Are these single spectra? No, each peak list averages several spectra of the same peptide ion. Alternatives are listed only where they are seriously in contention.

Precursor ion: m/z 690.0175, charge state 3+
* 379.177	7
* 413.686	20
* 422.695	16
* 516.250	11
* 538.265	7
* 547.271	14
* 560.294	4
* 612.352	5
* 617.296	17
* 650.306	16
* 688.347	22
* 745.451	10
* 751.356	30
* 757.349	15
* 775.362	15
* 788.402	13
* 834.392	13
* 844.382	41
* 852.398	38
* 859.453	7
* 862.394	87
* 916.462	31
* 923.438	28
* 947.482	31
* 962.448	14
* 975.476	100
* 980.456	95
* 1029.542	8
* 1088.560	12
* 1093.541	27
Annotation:
650.306: y5
751.356: y6 +T
852.398: y7 +T
923.438: y8 +A
980.456: y9 +G
1093.541: y10 +I
547.271: y10++
516.250: b4
617.296: b5 +T
775.362: b7 +AS
862.394: b8 +S
975.476: b9 +I
1088.560: b10 +I
788.402: y7-CH4SO
834.392: y7-H2O
916.462: y9-CH4SO
962.448: y9-H2O
1029.542: y10-CH4SO
538.265: y10-H2O++
757.349: b7-H2O
379.177: b7-H2O++
844.382: b8-H2O
422.695: b8-H2O++
947.482: a9
Best match: DRPFTASSIIGATTM[Oxidation]EQVK
Chance of being right: 99%
PTMs: oxidation on M15 | Formula: C88H146N24O31S | Calculated monoisotopic mass: 2067.0307 Da | Explained intensity: 91% | Residues whose order the peaks leave open: D1-F4, A6-S7, M15-K19

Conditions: Sample source (organism): Zea mays. The data were collected using CID fragmentation.